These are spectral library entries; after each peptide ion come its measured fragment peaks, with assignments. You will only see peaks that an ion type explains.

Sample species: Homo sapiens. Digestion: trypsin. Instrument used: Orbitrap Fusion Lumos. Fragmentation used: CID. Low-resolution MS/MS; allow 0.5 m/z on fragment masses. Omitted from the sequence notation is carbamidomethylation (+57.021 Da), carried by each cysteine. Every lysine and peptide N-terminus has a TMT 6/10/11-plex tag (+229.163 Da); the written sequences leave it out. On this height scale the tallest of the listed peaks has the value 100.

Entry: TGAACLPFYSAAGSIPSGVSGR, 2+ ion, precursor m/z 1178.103
388.2 3 b(2)
431.2 2 a(3)
459.3 7 b(3)
475.2 1 y(5)
530.3 9 b(4)
641.3 3 y(7)-H2O
642.3 3 y(7)-NH3
659.3 29 y(7)
662.3 13 a(5)
690.4 27 b(5)
772.4 6 y(8)
775.5 10 a(6)
803.4 33 b(6)
804.4 2 b(6) M+1
841.4 1 y(9)-H2O
859.5 3 y(9)
900.5 1 b(7)
916.5 11 y(10)
987.5 9 y(11)
1019.5 2 a(8)
1047.5 8 b(8)
1058.6 8 y(12)
1145.6 17 y(13)
1169.1 3 parent-H2O(2+)
1182.7 3 a(9)
1210.6 9 b(9)
1297.6 7 b(10)
1308.7 10 y(14)
1350.6 3 b(11)-H2O
1368.7 6 b(11)
1439.7 11 b(12)
1455.7 5 y(15)
1496.7 6 b(13)
1534.8 5 y(16)-H2O
1552.7 100 y(16)
1553.6 14 y(16) M+1
1555.7 2 a(14)
1565.7 5 b(14)-H2O
1583.7 15 b(14)
1647.9 2 y(17)-H2O
1665.8 19 y(17)
1666.8 2 y(17) M+1
1668.8 3 a(15)
1678.8 20 b(15)-H2O
1679.8 2 b(15)-H2O M+1
1696.8 24 b(15)
1697.8 4 b(15) M+1
1825.8 15 y(18)
1896.9 12 y(19)
1897.9 2 y(19) M+1
ID confidence: 0.99